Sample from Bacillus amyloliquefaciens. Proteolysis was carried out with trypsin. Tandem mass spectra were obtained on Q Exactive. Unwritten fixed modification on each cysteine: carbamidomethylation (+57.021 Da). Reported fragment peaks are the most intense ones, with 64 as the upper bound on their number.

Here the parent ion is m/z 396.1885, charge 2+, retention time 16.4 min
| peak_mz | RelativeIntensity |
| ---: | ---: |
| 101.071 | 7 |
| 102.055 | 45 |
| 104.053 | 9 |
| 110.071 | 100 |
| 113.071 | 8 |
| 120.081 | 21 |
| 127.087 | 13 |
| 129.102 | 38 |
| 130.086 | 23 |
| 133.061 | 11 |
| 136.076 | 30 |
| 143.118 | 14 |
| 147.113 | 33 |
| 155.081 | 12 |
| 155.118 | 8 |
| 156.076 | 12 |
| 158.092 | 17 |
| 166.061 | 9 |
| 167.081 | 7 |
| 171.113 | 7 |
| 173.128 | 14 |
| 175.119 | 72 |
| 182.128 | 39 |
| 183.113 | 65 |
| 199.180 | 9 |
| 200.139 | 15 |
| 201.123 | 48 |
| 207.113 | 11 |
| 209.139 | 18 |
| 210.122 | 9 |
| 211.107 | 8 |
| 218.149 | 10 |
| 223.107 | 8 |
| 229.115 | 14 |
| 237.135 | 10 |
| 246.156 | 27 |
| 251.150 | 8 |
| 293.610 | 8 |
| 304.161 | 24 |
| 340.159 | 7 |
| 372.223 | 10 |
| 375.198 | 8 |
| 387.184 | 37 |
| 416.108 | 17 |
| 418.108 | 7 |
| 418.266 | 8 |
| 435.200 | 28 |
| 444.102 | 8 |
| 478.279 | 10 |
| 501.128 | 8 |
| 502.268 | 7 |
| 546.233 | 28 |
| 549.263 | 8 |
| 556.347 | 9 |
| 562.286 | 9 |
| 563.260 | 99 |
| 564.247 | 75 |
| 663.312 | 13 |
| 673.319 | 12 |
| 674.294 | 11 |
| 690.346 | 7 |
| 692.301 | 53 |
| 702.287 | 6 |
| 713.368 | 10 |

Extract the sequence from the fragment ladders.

The 2+ precursor at m/z 396.1885 corresponds to a neutral mass of 790.362 Da.

With water plus a proton (19.018) as the starting point, the y ladder from the C-terminus reads:
y1 175.119: +156.101 = R
y2 246.156: +71.037 = A
y3 375.198: +129.042 = E
y5 563.260: +188.062 = a gap that could be G + M, or S + T
y6 692.301: +129.041 = E
MH+ exceeds the last y ion by 99.07, corresponding to V

The steps fix VE<gap 188.062>EAR, where a mass stands for residues that they leave open.

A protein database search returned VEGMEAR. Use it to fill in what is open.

Gap 188.062 -> GM (188.062)
Calculated mass 790.364 Da; observed 790.362 Da.

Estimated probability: 99%
Peak annotations: 563.260 = y5, 175.119 = y1, 692.301 = y6, 201.123 = a2, 102.055 = imm E, 387.184 = parent-H2O++, 246.156 = y2, 158.092 = y1-NH3, 229.115 = b2, 674.294 = y6-H2O, 104.053 = imm M, 211.107 = b2-H2O, 375.198 = y3